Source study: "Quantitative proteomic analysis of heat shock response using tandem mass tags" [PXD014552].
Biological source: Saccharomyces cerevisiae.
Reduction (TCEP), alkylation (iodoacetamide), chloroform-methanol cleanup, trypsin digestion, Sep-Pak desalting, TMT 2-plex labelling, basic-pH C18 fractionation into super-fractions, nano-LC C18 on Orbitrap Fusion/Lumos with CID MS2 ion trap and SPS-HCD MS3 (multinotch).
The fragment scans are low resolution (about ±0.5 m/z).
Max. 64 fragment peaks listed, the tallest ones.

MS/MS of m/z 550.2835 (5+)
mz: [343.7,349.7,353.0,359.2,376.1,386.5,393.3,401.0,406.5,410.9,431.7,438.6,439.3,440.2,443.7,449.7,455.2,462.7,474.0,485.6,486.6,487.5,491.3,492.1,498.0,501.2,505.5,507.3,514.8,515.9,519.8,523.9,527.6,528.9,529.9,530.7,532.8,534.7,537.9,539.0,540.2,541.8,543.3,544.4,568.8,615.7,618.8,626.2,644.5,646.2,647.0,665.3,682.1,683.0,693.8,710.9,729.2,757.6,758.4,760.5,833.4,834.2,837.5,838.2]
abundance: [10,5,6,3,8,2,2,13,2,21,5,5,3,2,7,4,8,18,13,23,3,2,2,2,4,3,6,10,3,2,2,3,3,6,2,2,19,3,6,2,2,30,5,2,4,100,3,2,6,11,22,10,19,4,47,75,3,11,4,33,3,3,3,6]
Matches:
1. [TMT6plex]-REC[Carbamidomethyl]SNPTC[Carbamidomethyl]GAGVFLANHK[TMT6plex]DR	99%
Modified residues: a TMT 6/10/11-plex tag on the N-terminus, carbamidomethylation on C3, carbamidomethylation on C8 and a TMT 6/10/11-plex tag on K18; Backbone bonds with an ion: 7 of 19; Organism: Saccharomyces cerevisiae
Peak identities: 485.6 [y6^2+]; 541.8 [y7^2+]; 615.7 [y8^2+]; 693.8 [y10^2+]; 462.7 [y10^3+]; 757.6 [y12^2+]; 837.5 [y13^2+]; 646.2 [b9^2+]; 682.1 [b10^2+]; 833.4 [b13^2+]